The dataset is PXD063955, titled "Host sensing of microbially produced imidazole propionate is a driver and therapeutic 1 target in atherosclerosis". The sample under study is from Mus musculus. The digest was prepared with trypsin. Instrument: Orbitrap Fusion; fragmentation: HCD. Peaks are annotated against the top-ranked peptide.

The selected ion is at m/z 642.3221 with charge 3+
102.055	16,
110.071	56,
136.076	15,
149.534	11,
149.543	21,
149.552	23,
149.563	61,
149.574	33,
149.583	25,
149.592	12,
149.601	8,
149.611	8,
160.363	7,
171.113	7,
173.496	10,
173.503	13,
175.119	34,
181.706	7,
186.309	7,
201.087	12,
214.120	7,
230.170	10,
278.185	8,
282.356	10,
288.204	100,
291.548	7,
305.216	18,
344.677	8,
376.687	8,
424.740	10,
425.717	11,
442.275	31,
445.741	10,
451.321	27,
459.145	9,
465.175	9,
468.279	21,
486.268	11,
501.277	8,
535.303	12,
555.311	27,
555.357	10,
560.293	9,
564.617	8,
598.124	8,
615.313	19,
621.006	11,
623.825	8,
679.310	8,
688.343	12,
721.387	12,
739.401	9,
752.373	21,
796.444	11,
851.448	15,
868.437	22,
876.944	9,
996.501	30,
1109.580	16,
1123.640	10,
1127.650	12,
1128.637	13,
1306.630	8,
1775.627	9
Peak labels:
  288.204 y2
  110.071 H immonium
  175.119 y1
  996.501 b7
  555.311 b2
  868.437 b5
  752.373 y6-CH4SO
  468.279 b1
  615.313 y5-CH4SO
  305.216 cleaved tag
  102.055 E immonium
  1109.580 b8
  136.076 Y immonium
  688.343 b10++
  721.387 b4-H2O
  486.268 y4-CH4SO
  739.401 b4
  679.310 y5
  623.825 b9++
Interpretation: [+304.2071]-YSPSEAGLHEM[+15.9949]DIR
Confidence: 99%
Molecular formula: C76[13C]7H130N20[15N]2O28S
Monoisotopic mass: 1923.9321 Da
Precursor mass error: +6.4 ppm
Cleavages seen: 10 of 13
Protein match: Filamin-A (Flna, Q8BTM8)
Taxon: Mus musculus
Observed mass: 1923.944 Da
Order not fixed by the main ion series: P3-S4, A6-G7, M11-D12